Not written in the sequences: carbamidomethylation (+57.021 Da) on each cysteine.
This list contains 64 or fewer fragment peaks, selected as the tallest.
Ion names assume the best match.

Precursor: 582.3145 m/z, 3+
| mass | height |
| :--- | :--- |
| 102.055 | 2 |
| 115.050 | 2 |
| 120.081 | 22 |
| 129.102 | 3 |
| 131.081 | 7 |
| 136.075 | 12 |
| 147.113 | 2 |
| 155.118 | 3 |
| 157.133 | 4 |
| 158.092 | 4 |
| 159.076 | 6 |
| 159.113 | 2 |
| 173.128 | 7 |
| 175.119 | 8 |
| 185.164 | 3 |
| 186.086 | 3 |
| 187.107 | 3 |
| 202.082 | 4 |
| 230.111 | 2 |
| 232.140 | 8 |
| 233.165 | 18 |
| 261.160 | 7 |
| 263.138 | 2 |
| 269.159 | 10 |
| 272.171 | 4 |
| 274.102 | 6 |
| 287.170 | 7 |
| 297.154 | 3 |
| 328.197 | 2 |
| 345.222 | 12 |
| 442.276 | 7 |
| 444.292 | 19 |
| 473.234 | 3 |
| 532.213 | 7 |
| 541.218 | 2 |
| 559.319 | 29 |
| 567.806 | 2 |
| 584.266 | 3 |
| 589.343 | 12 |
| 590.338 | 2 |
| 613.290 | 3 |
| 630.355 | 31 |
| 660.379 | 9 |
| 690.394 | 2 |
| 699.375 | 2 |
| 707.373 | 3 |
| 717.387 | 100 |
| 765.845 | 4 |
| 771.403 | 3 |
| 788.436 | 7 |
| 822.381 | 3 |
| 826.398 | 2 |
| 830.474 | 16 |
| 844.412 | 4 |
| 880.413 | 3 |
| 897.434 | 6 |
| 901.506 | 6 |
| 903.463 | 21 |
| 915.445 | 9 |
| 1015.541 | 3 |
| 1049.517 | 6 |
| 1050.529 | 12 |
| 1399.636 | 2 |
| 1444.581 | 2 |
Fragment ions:
  717.387 y7
  630.355 y6
  559.319 y5
  444.292 y4
  830.474 y8
  345.222 y3
  915.445 b10
  175.119 y1
  232.140 y2
  131.081 SA-CO internal
  897.434 b10-H2O
  274.102 SAD internal
  901.506 y9
  159.076 SA internal
  844.412 b9
  158.092 y1-NH3
  202.082 b3
  187.107 SV internal
  186.086 NA internal
  1015.541 y10
  613.290 b7-H2O
  707.373 y14-NH3^2
  297.154 b4-H2O
  230.111 QT internal
  699.375 y7-H2O
  826.398 b9-H2O
  159.113 SV-CO internal
  328.197 y3-NH3
  115.050 b2
Best candidate: GGSIQTSVNALSADVLGR
P(correct): 99%
Could also be: none in contention
Modified residues: none
Formula: C72H125N23O27
Calculated mass: 1743.9115 Da
From protein: T-complex protein 1 subunit eta (CCT7, Q99832)
Measured neutral mass: 1743.922 Da
Stretches of unproven order: I4-V8

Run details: The biological source of the sample is Homo sapiens. Recorded for this sample: fraction: 09. Acquired with HCD fragmentation.